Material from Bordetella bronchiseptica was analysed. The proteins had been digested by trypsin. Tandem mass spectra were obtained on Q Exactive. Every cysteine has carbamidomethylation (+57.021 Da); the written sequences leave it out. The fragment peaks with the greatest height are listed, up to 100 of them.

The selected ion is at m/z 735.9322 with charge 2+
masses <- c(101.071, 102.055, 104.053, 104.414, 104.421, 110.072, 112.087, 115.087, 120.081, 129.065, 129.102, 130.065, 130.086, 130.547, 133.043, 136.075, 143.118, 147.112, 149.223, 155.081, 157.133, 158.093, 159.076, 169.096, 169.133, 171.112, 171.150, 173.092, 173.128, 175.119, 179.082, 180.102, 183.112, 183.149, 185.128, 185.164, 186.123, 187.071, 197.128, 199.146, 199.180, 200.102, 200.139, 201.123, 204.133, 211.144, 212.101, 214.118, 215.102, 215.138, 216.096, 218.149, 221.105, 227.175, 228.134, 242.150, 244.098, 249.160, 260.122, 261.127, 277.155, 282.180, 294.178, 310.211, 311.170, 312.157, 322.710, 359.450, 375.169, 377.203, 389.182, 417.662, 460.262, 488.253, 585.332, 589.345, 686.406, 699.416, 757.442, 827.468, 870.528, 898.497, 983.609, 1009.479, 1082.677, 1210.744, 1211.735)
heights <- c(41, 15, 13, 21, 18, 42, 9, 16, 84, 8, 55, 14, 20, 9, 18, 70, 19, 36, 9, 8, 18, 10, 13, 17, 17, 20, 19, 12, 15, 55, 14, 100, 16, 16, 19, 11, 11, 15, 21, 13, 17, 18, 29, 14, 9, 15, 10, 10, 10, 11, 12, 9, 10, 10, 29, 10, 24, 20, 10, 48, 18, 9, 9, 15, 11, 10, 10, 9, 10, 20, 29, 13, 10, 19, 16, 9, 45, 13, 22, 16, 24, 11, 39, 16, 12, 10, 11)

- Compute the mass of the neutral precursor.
  That works out to 1469.850 Da: (m/z − 1.00728) × 2.

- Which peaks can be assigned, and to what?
  147.112 = y1, 377.203 = y3, 686.406 = y6, 757.442 = y7, 870.528 = y8, 983.609 = y9, 1082.677 = y10, 1210.744 = y11, 261.127 = b2, 389.182 = b3, 488.253 = b4, 129.102 = y1-H2O, 130.086 = y1-NH3, 197.128 = b2-CH4SO, 282.180 = internal LAP, 310.211 = internal PIV, 375.169 = internal M(ox)QV, 101.071 = immonium Q, 102.055 = immonium E, 104.053 = immonium M

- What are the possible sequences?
  LM(ox)QVILAPIVTEK
Conf.: 0.99

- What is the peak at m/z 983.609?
  The ion y9 accounts for m/z 983.609: the last 9 residues (ILAPIVTEK), charge 1+.